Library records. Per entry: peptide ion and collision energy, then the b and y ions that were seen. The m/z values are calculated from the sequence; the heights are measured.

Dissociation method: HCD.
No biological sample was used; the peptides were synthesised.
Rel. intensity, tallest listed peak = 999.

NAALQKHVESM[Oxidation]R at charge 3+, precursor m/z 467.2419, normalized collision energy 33
175.119	86	y1+
186.087	473	b2+
257.124	203	b3+
319.152	20	y5++
322.154	15	y2+
382.214	34	b7++
387.682	274	y6++
409.186	160	y3+
451.729	209	y7++
515.759	183	y8++
538.229	366	y4+
572.301	644	y9++
607.819	999	y10++
613.303	46	b11++
637.297	425	y5+
643.338	345	y11++
774.356	541	y6+
902.451	179	y7+
1030.510	48	y8+

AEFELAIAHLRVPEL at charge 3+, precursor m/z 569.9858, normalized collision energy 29
132.102	46	y1+
201.087	512	b2+
261.145	4	y2+
348.155	47	b3+
358.197	192	y3+
432.259	69	y7++
457.266	35	y4+
467.777	66	y8++
477.198	16	b4+
524.319	99	y9++
559.838	228	y10++
590.282	13	b5+
613.367	96	y5+
616.380	434	y11++
626.346	5	b11++
661.319	6	b6+
680.901	333	y12++
726.451	109	y6+
754.435	999	y13++
774.403	5	b7+
788.928	7	b14++
818.956	84	y14++
863.510	154	y7+
934.547	211	y8+
1047.631	84	y9+
1118.668	54	y10+
1231.752	24	y11+
1360.795	5	y12+

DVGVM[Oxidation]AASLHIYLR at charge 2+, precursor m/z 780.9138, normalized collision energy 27
175.119	196	y1+
215.103	168	b2+
272.124	600	b3+
288.203	91	y2+
371.193	316	b4+
451.266	458	y3+
486.785	20	y8++
518.228	134	b5+
522.303	45	y9++
564.350	176	y4+
589.265	136	b6+
595.821	505	y10++
645.355	215	y11++
660.302	97	b7+
673.866	999	y12++
701.409	411	y5+
723.400	212	y13++
747.334	51	b8+
814.493	223	y6+
860.418	24	b9+
901.525	597	y7+
972.562	516	y8+
997.477	141	b10+
1043.600	662	y9+
1110.561	125	b11+
1190.635	610	y10+
1273.625	46	b12+
1289.703	22	y11+
1346.725	84	y12+
1386.709	51	b13+

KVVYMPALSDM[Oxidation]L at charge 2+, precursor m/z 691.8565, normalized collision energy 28
132.102	87	y1+
228.171	46	b2+
279.137	439	y2+
327.239	232	b3+
394.164	167	y3+
395.220	49	b7++
451.762	85	b8++
481.196	220	y4+
490.302	200	b4+
552.792	85	b10++
594.280	142	y5+
621.343	999	b5+
626.309	100	b11++
665.317	44	y6+
762.370	974	y7+
789.433	352	b7+
893.411	194	y8+
902.517	496	b8+
989.549	142	b9+
1104.576	332	b10+
1251.611	67	b11+

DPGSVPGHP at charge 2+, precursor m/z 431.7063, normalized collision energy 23
116.071	738	y1+
213.087	197	b2+
270.108	157	b3+
357.140	131	b4+
374.193	430	y8++
407.204	999	y4+
456.209	232	b5+
506.272	173	y5+
593.304	211	y6+
650.326	479	y7+
747.378	271	y8+

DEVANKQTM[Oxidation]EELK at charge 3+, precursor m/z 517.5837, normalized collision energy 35
147.113	219	y1+
245.077	999	b2+
260.197	232	y2+
344.145	78	b3+
383.686	9	y6++
389.239	41	y3+
415.182	11	b4+
511.763	154	y8++
518.282	95	y4+
568.784	233	y9++
604.303	503	y10++
653.837	369	y11++
665.317	65	y5+
718.359	10	y12++
766.365	193	y6+
785.379	10	b7+
894.424	168	y7+
1022.519	53	y8+
1136.562	14	y9+

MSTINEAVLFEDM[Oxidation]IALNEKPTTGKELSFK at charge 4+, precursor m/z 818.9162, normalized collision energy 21
219.080	242	b2+
320.127	236	b3+
433.212	157	b4+
618.353	185	y11++
739.896	146	y13++
747.334	134	b7+
796.438	396	y14++
809.754	273	y21+++
831.957	387	y15++
842.777	234	y22+++
846.403	402	b8+
866.456	221	y23+++
909.470	151	y24+++
947.484	381	y25+++
959.487	297	b9+
962.016	169	y17++
1018.862	138	y27+++
1019.530	999	y18++
1084.051	284	y19++
1106.555	194	b10+
1157.585	413	y20++
1214.127	174	y21++

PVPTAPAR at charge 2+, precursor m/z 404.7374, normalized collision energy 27
175.119	47	y1+
197.128	256	b2+
306.677	824	y6++
343.209	45	y3+
356.211	23	y7++
414.246	102	y4+
515.294	127	y5+
612.346	999	y6+
711.415	38	y7+

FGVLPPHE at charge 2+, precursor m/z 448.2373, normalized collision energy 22
205.097	246	b2+
240.116	13	y4++
285.119	59	y2+
296.658	19	y5++
304.166	447	b3+
346.192	27	y6++
374.703	8	y7++
374.711	8	b7++
382.172	75	y3+
417.250	106	b4+
479.225	999	y4+
514.302	6	b5+
592.309	368	y5+
611.355	3	b6+
691.377	77	y6+
748.399	196	y7+

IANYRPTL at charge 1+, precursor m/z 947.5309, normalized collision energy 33
185.128	88	b2+
299.171	319	b3+
330.202	281	y3+
462.235	77	b4+
486.303	61	y4+
618.336	815	b5+
649.367	63	y5+
763.410	34	y6+
816.436	80	b7+
834.447	999	y7+

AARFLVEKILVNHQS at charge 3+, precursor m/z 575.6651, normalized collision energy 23
106.050	879	y1+
234.108	330	y2+
299.183	38	b3+
371.167	114	y3+
394.227	45	b7++
405.727	184	y7++
458.274	212	b8++
469.775	126	y8++
485.210	260	y4+
514.816	999	b9++
534.296	67	y9++
559.335	114	b5+
571.358	482	b10++
584.279	602	y5+
620.892	133	b11++
658.404	234	b6+
677.914	68	b12++
697.363	685	y6+
746.443	902	b13++
787.446	394	b7+
810.447	294	y7+
915.541	174	b8+

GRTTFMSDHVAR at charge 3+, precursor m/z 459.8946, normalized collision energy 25
158.092	17	b3++
175.119	147	y1+
214.130	46	b2+
241.645	999	y4++
246.156	363	y2+
282.150	35	b5++
299.159	248	y5++
315.178	17	b3+
342.675	414	y6++
345.224	805	y3+
347.671	63	b6++
391.187	36	b7++
408.195	188	y7++
416.225	184	b4+
448.700	25	b8++
481.729	75	y8++
482.283	576	y4+
517.230	558	b9++
532.253	56	y9++
563.294	992	b5+
566.764	166	b10++
582.777	129	y10++
597.310	393	y5+
602.282	39	b11++
684.342	765	y6+
694.334	371	b6+
781.366	117	b7+
815.383	133	y7+
896.393	601	b8+
962.451	24	y8+
1033.452	19	b9+

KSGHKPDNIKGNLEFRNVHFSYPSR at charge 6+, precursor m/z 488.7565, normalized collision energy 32
137.081	48	b3++
175.119	249	y1+
180.106	165	y3++
180.108	165	b5+++
205.611	20	b4++
216.134	10	b2+
262.151	132	y2+
269.658	56	b5++
359.204	999	y3+
375.698	20	b7++
378.687	35	y6++
410.215	370	b4+
426.230	44	b12+++
432.720	48	b8++
447.217	54	y7++
470.574	118	y11+++
522.267	337	y4+
538.310	49	b5+
551.283	32	y13+++
553.309	33	b10++
589.297	34	y14+++
607.995	15	b16+++
608.304	180	y15+++
609.299	596	y5+
631.823	16	y10++
638.841	15	b12++
646.010	98	b17+++
651.003	137	y16+++
679.033	115	b18+++
705.357	45	y11++
724.719	29	b19+++
726.712	19	y18+++
750.389	35	b7+
756.367	188	y6+
765.054	39	y19+++
769.879	49	y12++
826.421	26	y13++
883.442	15	y14++
911.953	49	y15++
968.511	14	b17++